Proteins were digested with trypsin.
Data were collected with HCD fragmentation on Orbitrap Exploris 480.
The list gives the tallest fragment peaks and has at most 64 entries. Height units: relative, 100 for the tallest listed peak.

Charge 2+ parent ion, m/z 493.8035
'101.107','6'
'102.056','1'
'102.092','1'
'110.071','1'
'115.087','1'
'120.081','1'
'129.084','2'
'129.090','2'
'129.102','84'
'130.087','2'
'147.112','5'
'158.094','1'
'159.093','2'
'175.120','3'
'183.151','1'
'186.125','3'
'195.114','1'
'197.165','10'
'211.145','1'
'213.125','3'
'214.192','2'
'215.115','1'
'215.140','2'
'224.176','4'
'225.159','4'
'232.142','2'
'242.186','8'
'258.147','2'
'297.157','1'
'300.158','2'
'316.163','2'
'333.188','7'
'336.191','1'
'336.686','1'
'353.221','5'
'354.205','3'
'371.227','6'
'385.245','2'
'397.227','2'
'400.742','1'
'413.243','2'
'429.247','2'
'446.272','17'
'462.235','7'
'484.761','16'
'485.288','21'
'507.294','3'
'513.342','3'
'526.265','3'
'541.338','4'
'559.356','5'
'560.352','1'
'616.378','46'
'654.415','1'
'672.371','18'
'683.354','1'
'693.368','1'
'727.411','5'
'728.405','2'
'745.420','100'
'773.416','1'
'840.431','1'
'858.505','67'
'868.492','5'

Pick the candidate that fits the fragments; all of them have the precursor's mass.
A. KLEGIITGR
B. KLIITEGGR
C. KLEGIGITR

Candidate A.

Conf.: very strong, 99%
Identified fragments:
101.107,a1
102.056,imm E
158.094,y1-NH3
175.120,y1
214.192,a2
215.115,y2-NH3
215.140,int IT
224.176,b2-H2O
225.159,b2-NH3
232.142,y2
242.186,b2
316.163,y3-NH3
333.188,y3
353.221,b3-H2O
354.205,b3-NH3
371.227,b3
385.245,int GIIT
413.243,int LEGI
429.247,y4-NH3
446.272,y4
485.288,precursor-NH3²⁺
513.342,a5
541.338,b5
559.356,y5
616.378,y6
654.415,b6
727.411,y7-H2O
745.420,y7
858.505,y8